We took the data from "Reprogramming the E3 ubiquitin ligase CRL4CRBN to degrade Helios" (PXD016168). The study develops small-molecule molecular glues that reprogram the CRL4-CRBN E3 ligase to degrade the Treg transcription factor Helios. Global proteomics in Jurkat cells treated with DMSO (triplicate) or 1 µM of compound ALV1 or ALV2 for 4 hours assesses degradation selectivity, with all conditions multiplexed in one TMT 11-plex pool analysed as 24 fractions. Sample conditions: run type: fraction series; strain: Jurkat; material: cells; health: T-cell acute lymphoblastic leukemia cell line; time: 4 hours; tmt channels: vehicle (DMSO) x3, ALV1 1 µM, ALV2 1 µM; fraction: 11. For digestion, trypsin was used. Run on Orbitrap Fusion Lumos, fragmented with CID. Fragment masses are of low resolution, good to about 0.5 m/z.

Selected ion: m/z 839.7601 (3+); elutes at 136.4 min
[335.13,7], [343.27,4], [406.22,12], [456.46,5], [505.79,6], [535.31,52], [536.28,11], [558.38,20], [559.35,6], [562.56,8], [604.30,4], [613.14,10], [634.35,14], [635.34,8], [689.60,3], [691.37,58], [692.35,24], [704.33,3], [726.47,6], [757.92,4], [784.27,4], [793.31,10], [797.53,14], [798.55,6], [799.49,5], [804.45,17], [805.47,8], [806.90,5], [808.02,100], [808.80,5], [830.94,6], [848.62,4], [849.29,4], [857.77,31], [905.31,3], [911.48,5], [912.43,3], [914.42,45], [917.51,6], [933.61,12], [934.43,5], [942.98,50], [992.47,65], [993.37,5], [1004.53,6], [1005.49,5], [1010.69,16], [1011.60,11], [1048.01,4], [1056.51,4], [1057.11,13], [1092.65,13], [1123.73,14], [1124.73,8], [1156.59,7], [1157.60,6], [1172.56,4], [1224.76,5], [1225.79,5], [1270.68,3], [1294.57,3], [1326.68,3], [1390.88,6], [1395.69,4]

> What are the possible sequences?
[TMT6plex]-LSQPAAGGVLTC[Carbamidomethyl]EAELGVEAC[Carbamidomethyl]R [high, 99%]

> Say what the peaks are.
335.13: y2 +C[Carbamidomethyl]R | 406.22: y3 +A | 535.31: y4 +E | 634.35: y5 +V | 691.37: y6 +G | 804.45: y7 +L | 1004.53: y9 +AE | 343.27: b1 +[TMT6plex]-L | 558.38: b3 +SQ | 726.47: b5 +PA | 797.53: b6 +A | 911.48: b8 +GG | 1010.69: b9 +V | 1123.73: b10 +L | 1224.76: b11 +T | 613.14: b11^2+ | 793.31: b14^2+ +C[Carbamidomethyl]EA | 857.77: b15^2+ +E | 914.42: b16^2+ +L | 942.98: b17^2+ +G | 992.47: b18^2+ +V | 1056.51: b19^2+ +E | 848.62: b15-H2O^2+ | 933.61: y8 or b17-H2O^2+ | 536.28: y4 13C | 559.35: b3 13C | 692.35: y6 13C | 798.55: b6 13C | 805.47: y7 13C | 912.43: b8 13C | 1005.49: y9 13C | 1011.60: b9 13C | 1124.73: b10 13C | 1225.79: b11 13C

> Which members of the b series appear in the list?
b1, b3, b5, b6, b8, b9, b10, b11, b14, b15, b16, b17, b18 and b19.

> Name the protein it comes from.
Mitotic checkpoint serine/threonine-protein kinase BUB1 (BUB1, O43683), residues 678 to 699.

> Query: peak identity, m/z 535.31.
m/z 535.31 represents y4, namely the last 4 residues (EACR), charge 1+.